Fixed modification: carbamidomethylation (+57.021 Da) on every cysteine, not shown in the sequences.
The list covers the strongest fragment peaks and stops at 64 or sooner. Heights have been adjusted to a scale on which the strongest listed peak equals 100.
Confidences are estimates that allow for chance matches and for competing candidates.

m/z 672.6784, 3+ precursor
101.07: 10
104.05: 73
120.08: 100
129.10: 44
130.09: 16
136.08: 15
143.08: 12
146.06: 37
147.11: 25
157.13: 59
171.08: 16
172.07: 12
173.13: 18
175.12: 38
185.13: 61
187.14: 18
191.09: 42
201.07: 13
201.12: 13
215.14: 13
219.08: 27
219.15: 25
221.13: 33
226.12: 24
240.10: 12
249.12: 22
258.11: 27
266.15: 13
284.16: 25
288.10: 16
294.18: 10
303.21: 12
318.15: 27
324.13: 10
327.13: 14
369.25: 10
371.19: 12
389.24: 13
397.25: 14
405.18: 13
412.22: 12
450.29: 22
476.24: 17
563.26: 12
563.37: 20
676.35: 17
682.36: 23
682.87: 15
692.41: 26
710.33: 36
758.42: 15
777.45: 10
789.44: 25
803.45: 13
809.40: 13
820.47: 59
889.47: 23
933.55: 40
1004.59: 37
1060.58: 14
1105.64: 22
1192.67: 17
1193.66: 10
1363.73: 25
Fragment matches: 175.12 -> y1, 303.21 -> y2, 450.29 -> y3, 563.37 -> y4, 692.41 -> y5, 820.47 -> y6, 933.55 -> y7, 1004.59 -> y8, 1105.64 -> y9, 1192.67 -> y10, 1363.73 -> y12, 219.08 -> b2, 710.33 -> b7, 803.45 -> y6-NH3, 201.07 -> b2-H2O, 288.10 -> b3-H2O, 191.09 -> a2, 157.13 -> internal AI-CO, 172.07 -> internal GN, 185.13 -> internal AI, 221.13 -> internal TF-CO, 240.10 -> internal QE-H2O, 249.12 -> internal TF, 258.11 -> internal QE, 101.07 -> immonium Q, 104.05 -> immonium M, 120.08 -> immonium F
Putative IDs: {"MSSTFVGNSTAIQELFKR": "very high, 99%"}
PTMs: none | Theoretical neutral mass: 2015.0146 Da | Error: -0.6 ppm | Share of listed intensity explained: 58% | Protein match: Tubulin beta chain (tub-2, P05220) | Taxon: Neurospora crassa

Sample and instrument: Species sampled: Neurospora crassa. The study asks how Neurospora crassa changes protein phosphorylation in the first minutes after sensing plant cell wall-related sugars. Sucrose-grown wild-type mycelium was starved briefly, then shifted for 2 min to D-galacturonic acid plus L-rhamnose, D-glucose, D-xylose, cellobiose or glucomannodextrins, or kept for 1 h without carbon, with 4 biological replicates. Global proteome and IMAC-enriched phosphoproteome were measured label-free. Experimental condition: strain: FGSC 2489; genotype: wild type; medium: Vogel's salts, pre-grown on 2% sucrose; treatment: cellobiose; dose: 0.5%; time: 2 minute. The protease used was trypsin. Instrument: Q Exactive.